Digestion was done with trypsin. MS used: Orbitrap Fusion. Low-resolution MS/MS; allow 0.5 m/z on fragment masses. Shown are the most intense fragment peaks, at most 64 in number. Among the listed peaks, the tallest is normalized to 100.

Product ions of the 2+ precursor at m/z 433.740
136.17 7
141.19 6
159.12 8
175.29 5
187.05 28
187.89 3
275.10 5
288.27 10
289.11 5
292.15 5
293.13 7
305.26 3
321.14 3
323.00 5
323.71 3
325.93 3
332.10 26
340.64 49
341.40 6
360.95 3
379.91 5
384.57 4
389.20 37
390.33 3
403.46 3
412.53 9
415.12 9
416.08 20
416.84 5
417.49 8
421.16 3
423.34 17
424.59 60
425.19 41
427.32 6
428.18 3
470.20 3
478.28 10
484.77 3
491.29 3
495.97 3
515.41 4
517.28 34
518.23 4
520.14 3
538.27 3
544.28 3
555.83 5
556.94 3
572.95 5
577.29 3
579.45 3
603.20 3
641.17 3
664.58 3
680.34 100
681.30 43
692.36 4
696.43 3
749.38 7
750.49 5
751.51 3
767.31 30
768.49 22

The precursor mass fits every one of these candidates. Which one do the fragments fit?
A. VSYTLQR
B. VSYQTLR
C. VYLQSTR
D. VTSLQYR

The answer is B, VSYQTLR.

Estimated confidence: 0.99
Annotated peaks: 288.27 y2; 389.20 y3; 517.28 y4; 680.34 y5; 340.64 y5^2; 767.31 y6; 187.05 b2; 478.28 b4; 692.36 b6; 749.38 y6-H2O; 332.10 b3-H2O; 159.12 a2; 424.59 precursor-H2O^2; 390.33 y3 13C; 518.23 y4 13C; 681.30 y5 13C